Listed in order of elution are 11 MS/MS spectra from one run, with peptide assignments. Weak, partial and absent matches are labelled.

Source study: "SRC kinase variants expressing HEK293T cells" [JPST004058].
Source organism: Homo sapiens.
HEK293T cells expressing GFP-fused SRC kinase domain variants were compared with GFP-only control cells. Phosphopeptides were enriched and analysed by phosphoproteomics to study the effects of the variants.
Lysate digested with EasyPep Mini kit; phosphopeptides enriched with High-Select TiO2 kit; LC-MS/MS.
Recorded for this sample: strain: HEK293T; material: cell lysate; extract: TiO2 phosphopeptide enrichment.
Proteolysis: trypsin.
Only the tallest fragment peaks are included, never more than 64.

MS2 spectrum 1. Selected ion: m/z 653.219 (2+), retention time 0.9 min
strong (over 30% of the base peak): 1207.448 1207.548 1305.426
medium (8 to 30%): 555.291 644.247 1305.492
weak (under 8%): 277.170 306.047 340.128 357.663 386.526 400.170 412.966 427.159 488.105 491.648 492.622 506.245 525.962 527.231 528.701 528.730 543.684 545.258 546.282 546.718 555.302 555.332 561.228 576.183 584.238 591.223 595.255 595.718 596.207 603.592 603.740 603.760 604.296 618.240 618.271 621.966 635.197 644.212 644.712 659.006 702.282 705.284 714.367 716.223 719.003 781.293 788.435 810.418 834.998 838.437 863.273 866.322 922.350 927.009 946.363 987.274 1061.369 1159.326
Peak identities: 427.159 b4, 543.684 y9-NH3++, 546.718 y10-H3PO4++, 618.240 y6-H3PO4, 644.212 parent-H2O++, 644.712 parent-NH3++, 716.223 y6, 781.293 y7-H3PO4, 987.274 b8, 1159.326 b10, 1305.426 parent
Putative IDs:
* DSSHYDS(+79.97)DGDK	very likely

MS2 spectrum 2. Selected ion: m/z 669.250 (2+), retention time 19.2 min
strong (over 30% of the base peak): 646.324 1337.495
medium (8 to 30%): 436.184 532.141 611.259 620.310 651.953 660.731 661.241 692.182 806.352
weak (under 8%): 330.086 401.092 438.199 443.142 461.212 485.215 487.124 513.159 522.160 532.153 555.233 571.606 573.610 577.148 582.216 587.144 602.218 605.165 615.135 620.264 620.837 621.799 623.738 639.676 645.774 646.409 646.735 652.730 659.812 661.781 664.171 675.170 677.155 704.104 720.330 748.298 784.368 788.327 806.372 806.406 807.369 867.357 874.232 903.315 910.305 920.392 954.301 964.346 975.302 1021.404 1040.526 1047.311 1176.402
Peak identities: 436.184 y3, 485.215 int. NC(+57.02)PL, 532.141 b4, 582.216 y8++, 620.264 parent-H3PO4++, 646.324 y5, 660.731 parent-NH3++, 692.182 b5, 806.352 y6, 920.392 y7, 1337.495 parent
Putative IDs:
* SSY(+79.97)NC(+57.02)PLC(+57.02)EK	likely
* SS(+79.97)YNC(+57.02)PLC(+57.02)EK	long shot
* S(+79.97)SYNC(+57.02)PLC(+57.02)EK	long shot

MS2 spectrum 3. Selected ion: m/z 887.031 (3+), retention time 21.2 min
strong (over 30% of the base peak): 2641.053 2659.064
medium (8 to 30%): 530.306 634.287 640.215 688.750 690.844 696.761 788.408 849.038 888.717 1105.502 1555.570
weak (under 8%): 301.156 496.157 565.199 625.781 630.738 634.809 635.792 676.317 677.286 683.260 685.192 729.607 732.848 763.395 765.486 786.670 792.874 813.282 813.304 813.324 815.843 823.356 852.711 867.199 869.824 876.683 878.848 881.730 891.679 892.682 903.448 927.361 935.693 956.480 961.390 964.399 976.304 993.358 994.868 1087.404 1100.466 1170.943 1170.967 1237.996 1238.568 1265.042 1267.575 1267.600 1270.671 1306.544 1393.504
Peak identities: 530.306 y4, 625.781 y11-NH3++, 634.287 y11++, 640.215 b11++, 696.761 b12++, 732.848 y13-NH3++, 788.408 y7, 813.282 b14-NH3++, 869.824 b15-H2O++, 993.358 b17++, 1267.575 y11, 1555.570 b13, 2659.064 parent
Putative IDs:
* NASEDNHS(+79.97)ENTLYSNDNGSNLQR	toss-up
* NAS(+79.97)EDNHSENTLYSNDNGSNLQR	long shot
* NASEDNHSENT(+79.97)LYSNDNGSNLQR	long shot

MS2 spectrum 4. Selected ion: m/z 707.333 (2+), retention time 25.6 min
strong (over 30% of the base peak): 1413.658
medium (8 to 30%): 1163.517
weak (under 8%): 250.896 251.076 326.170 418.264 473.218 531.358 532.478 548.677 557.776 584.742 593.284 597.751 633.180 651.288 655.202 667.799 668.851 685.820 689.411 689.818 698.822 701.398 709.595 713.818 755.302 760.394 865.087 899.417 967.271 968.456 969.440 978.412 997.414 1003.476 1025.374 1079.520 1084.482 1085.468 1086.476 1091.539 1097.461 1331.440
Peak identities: 418.264 y4, 531.358 y5, 698.822 parent-NH3++, 1003.476 y8, 1097.461 b8, 1163.517 y9, 1413.658 parent
Putative IDs:
* LHC(+57.02)Y(+79.97)QTLTGIK	very likely

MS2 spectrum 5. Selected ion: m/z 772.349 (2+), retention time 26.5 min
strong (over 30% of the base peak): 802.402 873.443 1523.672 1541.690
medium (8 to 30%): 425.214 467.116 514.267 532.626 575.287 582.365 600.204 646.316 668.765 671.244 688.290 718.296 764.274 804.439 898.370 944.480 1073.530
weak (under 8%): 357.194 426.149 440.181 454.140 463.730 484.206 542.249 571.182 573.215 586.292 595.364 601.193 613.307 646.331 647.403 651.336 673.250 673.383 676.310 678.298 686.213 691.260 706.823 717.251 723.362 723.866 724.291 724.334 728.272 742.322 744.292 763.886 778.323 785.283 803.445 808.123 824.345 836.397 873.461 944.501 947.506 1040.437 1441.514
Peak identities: 357.194 y3-H2O, 454.140 b3-NH3, 463.730 y10-H2O++, 575.287 y5, 600.204 b4, 646.316 y6, 671.244 b5, 723.362 parent-H3PO4++, 723.866 parent-H3PO4++ 13C, 802.402 y8, 873.443 y9, 898.370 b8, 944.480 y10, 1040.437 b10, 1073.530 y11
Putative IDs:
* Y(+79.97)LNEAAGVAAEEAR	near certain

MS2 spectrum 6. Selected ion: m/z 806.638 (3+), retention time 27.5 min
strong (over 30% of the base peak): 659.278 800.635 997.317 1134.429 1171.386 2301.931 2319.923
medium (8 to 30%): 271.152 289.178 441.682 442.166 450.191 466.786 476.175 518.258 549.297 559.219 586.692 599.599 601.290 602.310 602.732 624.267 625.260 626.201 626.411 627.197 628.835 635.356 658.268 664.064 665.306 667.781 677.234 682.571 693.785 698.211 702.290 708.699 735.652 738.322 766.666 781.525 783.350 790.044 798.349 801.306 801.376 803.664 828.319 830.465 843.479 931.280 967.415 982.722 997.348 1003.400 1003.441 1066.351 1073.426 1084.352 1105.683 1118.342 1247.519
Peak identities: 442.166 y4, 559.219 b10-NH3++, 624.267 b11++, 659.278 b12-NH3++, 667.781 b12++, 702.290 b13-H2O++, 800.635 parent-H2O+++, 828.319 y8-H3PO4, 997.317 y9, 1003.400 b9, 1066.351 y10-H2O, 1073.426 y11-H3PO4, 1084.352 y10, 1134.429 b10, 1171.386 y11, 1247.519 b11
Putative IDs:
* RDDIEDGDSMISSATS(+79.97)DTGS(+79.97)AK	long shot
* RDDIEDGDSMISSATS(+79.97)DT(+79.97)GSAK	long shot
* RDDIEDGDSMISSAT(+79.97)S(+79.97)DTGSAK	long shot
* RDDIEDGDSMISS(+79.97)AT(+79.97)SDTGSAK	long shot

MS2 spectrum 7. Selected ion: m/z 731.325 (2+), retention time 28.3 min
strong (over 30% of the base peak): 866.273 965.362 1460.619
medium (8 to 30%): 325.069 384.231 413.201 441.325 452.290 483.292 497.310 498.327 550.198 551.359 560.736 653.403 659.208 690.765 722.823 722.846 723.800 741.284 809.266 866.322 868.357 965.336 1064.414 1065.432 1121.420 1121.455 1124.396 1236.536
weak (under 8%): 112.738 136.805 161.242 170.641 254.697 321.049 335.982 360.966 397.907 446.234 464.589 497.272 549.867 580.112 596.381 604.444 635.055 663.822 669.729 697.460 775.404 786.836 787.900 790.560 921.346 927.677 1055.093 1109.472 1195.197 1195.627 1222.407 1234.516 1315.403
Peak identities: 497.310 b5, 596.381 b6, 653.403 b7, 722.823 parent-NH3++, 809.266 y6, 866.273 y7, 965.336 y8, 1064.414 y9, 1121.420 y10, 1234.516 y11
Putative IDs:
* VQIGVVGGSDY(+79.97)C(+57.02)K	near certain

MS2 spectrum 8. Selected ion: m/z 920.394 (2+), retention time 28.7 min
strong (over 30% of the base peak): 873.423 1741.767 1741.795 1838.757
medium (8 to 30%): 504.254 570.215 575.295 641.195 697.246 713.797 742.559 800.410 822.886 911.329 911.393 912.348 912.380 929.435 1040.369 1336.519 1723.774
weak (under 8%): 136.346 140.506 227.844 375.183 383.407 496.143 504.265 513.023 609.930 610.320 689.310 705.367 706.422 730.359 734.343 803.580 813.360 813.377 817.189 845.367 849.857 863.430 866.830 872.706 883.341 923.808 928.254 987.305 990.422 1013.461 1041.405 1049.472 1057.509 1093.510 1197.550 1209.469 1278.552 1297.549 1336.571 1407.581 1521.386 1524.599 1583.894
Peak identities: 496.143 int. ES(+79.97)AQ, 504.254 y4, 575.295 y5, 800.410 y8, 813.360 b8-H3PO4, 883.341 a8, 911.329 b8, 911.393 parent-H2O++, 929.435 y9, 1040.369 b9, 1057.509 y10, 1197.550 y12-H3PO4, 1336.519 b13, 1407.581 y13-NH3
Putative IDs:
* AAC(+57.02)LES(+79.97)AQEPAGAWGNK	very likely

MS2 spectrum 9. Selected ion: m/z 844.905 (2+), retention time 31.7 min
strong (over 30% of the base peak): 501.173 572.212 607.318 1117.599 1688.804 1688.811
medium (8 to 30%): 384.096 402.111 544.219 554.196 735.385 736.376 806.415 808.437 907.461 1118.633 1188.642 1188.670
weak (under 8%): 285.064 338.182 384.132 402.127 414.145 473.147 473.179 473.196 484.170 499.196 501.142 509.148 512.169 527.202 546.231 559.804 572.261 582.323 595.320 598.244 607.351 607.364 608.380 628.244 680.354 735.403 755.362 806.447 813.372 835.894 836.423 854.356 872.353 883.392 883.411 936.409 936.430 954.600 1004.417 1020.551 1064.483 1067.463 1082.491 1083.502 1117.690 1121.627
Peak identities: 338.182 y2, 384.096 b3-H2O, 402.111 b3, 414.145 int. Y(+79.97)VA, 473.179 a4, 501.173 b4, 544.219 a5, 554.196 b5-H2O, 572.212 b5, 607.318 y5, 735.385 y6, 806.415 y7, 835.894 parent-H2O++, 883.392 b8, 907.461 y8, 936.430 b9-H2O, 1020.551 y9, 1064.483 b10-H2O, 1082.491 b10, 1083.502 b10 13C, 1117.599 y10, 1188.642 y11, 1688.804 parent
Putative IDs:
* ASY(+79.97)VAPLTAQPATYR	near certain

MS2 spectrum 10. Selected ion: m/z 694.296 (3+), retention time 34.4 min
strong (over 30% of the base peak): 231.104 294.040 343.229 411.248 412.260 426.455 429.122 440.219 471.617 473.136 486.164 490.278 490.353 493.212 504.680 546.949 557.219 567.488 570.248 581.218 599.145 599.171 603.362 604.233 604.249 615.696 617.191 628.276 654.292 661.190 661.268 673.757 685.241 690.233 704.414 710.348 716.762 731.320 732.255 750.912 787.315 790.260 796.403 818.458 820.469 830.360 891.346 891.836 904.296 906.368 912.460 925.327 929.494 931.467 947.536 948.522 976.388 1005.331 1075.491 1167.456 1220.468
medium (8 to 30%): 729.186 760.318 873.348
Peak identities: 490.278 y4, 603.362 y5, 604.233 b5, 661.268 b6, 704.414 y6, 818.458 y7, 904.296 b7, 929.494 y8-H2O, 1005.331 b8
Putative IDs:
* LDC(+57.02)SQGY(+79.97)TEENTIFAPR	very likely

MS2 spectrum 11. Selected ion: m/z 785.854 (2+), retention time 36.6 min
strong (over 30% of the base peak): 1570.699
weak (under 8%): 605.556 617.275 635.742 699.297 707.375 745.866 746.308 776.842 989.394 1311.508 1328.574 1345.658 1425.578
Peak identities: 776.842 parent-H2O++, 1311.508 b9, 1570.699 parent
Putative IDs:
* SRPELLEY(+79.97)Y(+79.97)IK	long shot
* S(+79.97)RPELLEYY(+79.97)IK	long shot
* S(+79.97)RPELLEY(+79.97)YIK	long shot